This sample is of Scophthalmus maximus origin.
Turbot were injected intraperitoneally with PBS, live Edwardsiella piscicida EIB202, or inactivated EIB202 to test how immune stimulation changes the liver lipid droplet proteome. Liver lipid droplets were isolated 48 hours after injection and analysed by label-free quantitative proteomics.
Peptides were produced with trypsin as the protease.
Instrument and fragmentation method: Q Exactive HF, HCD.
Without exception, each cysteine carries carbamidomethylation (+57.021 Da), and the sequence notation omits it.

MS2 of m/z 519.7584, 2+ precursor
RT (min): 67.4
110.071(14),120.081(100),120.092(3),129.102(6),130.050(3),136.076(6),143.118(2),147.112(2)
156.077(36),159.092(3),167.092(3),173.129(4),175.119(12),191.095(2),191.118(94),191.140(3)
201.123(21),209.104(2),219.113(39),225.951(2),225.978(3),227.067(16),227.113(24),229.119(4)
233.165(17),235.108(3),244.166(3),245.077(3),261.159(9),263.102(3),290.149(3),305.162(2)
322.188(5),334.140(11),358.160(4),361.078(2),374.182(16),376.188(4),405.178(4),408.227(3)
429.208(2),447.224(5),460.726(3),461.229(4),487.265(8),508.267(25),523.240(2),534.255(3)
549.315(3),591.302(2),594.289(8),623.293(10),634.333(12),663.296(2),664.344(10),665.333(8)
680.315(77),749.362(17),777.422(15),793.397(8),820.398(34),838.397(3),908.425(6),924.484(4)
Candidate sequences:
1. AFADFLFAH - secure
PTMs: none
Chemical formula: C52H67N11O12
Mass error: +5.0 ppm
Cleavages seen: 7 of 8
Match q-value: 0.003
Source protein: Dolichyl-diphosphooligosaccharide--protein glycosyltransferase subunit DAD1 (dad1, A0A2U9BKX5)
Protein positions: 93-101
Protein's organism: Scophthalmus maximus
Ions assigned: 156.077 = y1+, 227.113 = y2+, 374.182 = y3+, 487.265 = y4+, 634.333 = y5+, 749.362 = y6+, 820.398 = y7+, 219.113 = b2+, 290.149 = b3+, 405.178 = b4+, 665.333 = b6+, 209.104 = y2-H2O+, 191.118 = a2+, 233.165 = int FL-CO, 235.108 = int DF-CO, 261.159 = int FL, 263.102 = int DF, 334.140 = int FAD, 376.188 = int DFL, 408.227 = int FLF, 447.224 = int ADFL, 110.071 = immonium H, 120.081 = immonium F